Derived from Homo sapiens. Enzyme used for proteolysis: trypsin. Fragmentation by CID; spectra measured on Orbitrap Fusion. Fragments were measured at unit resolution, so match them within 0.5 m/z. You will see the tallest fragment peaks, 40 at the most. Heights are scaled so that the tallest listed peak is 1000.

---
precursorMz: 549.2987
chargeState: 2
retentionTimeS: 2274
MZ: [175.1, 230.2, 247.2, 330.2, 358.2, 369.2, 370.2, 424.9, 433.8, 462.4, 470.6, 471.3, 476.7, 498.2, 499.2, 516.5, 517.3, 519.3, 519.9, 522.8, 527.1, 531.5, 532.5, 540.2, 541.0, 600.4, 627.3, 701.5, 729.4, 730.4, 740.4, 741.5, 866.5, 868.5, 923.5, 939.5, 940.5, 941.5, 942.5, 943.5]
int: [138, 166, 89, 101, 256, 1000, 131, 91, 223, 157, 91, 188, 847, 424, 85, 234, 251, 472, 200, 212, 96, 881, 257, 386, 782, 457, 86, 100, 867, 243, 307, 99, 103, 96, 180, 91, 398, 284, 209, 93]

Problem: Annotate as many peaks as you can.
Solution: 175.1: y1, 330.2: a1, 358.2: b1, 369.2: y3, 370.2: y3 M+1, 433.8: b5(2+), 462.4: b6(2+), 471.3: b2, 498.2: y4, 499.2: y4 M+1, 540.2: prec-H2O(2+), 600.4: b3, 627.3: y5, 729.4: b4, 730.4: b4 M+1, 740.4: y6, 741.5: y6 M+1, 866.5: b5, 923.5: b6

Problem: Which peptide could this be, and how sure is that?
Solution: (tmt)-QIEEHGR
Conf.: very strong, 99%

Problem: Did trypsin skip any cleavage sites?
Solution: Missed cleavages: none.

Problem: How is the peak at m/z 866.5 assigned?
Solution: The peak at m/z 866.5 is b5: the first 5 residues (QIEEH), charge 1+.